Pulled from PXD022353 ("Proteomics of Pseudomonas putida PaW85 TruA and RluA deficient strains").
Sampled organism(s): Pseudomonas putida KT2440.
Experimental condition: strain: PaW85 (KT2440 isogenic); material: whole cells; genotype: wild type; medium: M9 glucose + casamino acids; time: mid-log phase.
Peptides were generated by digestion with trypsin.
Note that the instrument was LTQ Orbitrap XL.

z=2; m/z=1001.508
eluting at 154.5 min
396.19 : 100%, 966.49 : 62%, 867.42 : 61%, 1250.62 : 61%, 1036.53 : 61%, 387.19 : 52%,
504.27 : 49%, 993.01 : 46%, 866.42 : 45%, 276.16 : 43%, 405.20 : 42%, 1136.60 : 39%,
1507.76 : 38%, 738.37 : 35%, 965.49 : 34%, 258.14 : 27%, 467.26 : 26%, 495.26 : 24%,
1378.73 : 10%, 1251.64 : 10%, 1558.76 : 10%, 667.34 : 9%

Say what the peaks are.
276.16 -> y2+ +EK; 405.20 -> y3+ +E; 504.27 -> y4+ +V; 738.37 -> y6+ +SF; 866.42 -> y7+ +Q; 965.49 -> y8+ +V; 1036.53 -> y9+ +A; 1250.62 -> y11+ +DV; 1378.73 -> y12+ +K; 1507.76 -> y13+ +E; 396.19 -> b5+; 495.26 -> b6+ +V; 867.42 -> b9+ +EKD; 966.49 -> b10+ +V; 1136.60 -> b12+ +AV; 258.14 -> y2-H2O+; 387.19 -> y3-H2O+; 667.34 -> b14-H2O++; 467.26 -> a6+; 993.01 -> prec-NH3++

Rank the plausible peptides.
(pyro)-QAVGGVEKDVAVQSFVEEK - 0.99